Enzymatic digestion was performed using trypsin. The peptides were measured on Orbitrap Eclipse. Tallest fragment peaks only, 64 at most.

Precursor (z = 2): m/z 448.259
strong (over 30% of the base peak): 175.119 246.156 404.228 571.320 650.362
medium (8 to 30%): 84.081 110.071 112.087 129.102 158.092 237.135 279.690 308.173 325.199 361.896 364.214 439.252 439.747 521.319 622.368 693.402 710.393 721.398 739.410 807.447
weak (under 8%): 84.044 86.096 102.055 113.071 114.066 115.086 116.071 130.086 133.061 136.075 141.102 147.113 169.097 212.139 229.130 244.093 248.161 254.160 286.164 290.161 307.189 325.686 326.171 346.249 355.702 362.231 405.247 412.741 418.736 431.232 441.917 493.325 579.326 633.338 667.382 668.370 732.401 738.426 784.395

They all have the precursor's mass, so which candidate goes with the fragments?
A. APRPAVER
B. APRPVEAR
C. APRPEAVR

APRPVEAR, candidate B. Matched b and y ion counts: 8 for A, 12 for B and 8 for C.

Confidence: 99%
Fragment matches: 84.044 imm E-H2O | 102.055 imm E | 112.087 imm R-NH3 | 141.102 a2 | 158.092 y1-NH3 | 169.097 b2 | 175.119 y1 | 229.130 y2-NH3 | 246.156 y2 | 254.160 internal PR | 286.164 y5++ | 307.189 b3-H2O | 308.173 b3-NH3 | 325.199 b3 | 325.686 b6++ | 326.171 internal PVE | 355.702 y6-NH3++ | 364.214 y6++ | 404.228 y7-NH3++ | 412.741 y7++ | 439.252 precursor-H2O++ | 439.747 precursor-NH3++ | 493.325 a5 | 521.319 b5 | 571.320 y5 | 579.326 internal PRPVE | 622.368 a6 | 633.338 b6-NH3 | 650.362 b6 | 693.402 a7 | 710.393 y6-NH3 | 721.398 b7 | 807.447 y7-NH3